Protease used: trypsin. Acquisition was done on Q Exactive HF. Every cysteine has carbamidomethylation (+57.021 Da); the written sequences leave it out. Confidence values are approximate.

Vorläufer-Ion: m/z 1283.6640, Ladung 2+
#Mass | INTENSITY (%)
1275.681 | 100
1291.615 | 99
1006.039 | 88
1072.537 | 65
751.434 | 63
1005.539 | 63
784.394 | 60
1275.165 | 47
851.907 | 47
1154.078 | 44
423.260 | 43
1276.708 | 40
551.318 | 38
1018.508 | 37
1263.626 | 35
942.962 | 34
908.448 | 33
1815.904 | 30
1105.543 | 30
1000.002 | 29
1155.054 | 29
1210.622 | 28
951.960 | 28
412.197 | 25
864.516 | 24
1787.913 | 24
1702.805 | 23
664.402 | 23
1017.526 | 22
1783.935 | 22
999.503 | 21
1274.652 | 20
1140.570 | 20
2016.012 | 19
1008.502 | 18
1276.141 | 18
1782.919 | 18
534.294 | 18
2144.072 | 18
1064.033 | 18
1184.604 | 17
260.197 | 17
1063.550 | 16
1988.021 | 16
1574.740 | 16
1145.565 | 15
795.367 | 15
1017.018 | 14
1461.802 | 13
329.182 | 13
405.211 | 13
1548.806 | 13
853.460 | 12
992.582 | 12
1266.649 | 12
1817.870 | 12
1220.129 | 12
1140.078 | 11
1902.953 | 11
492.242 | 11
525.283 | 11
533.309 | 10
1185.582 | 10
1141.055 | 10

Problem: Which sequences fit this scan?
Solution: VVGGEDARPHSWPWQISLQYLK 99%

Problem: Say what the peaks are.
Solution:
260.197  y(2)
329.182  QIS internal
405.211  LQY internal
412.197  PWQ internal
423.260  y(3)
492.242  SLQY internal
525.283  PWQI internal
533.309  y(4)-H2O
534.294  y(4)-NH3
551.318  y(4)
664.402  y(5)
751.434  y(6)
784.394  b(8)
851.907  b(15)^2+
864.516  y(7)
908.448  b(16)^2+
942.962  b(17)-H2O^2+
951.960  b(17)^2+
992.582  y(8)
999.503  b(18)-H2O^2+
1000.002  b(18)-NH3^2+
1005.539  y(16)^2+
1006.039  y(16)^2+ isotope
1008.502  b(18)^2+
1018.508  b(10)
1063.550  b(19)-H2O^2+
1064.033  b(19)-NH3^2+
1072.537  b(19)^2+
1105.543  b(11)
1145.565  b(20)-NH3^2+
1154.078  b(20)^2+
1184.604  y(20)^2+
1210.622  b(21)^2+
1263.626  a(12)
1274.652  prec-H2O^2+
1275.165  prec-NH3^2+
1291.615  b(12)
1461.802  y(11)
1548.806  y(12)
1574.740  b(14)
1702.805  b(15)
1782.919  y(14)
1783.935  y(14) isotope
1815.904  b(16)
1902.953  b(17)
1988.021  a(18)
2016.012  b(18)
2144.072  b(19)

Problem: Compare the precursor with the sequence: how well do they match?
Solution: The calculated value is m/z 1283.6637, and the resulting error is +0.2 ppm.

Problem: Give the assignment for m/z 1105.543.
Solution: The peak at m/z 1105.543 is the ion b(11), which here means the first 11 residues (VVGGEDARPHS), charge 1+.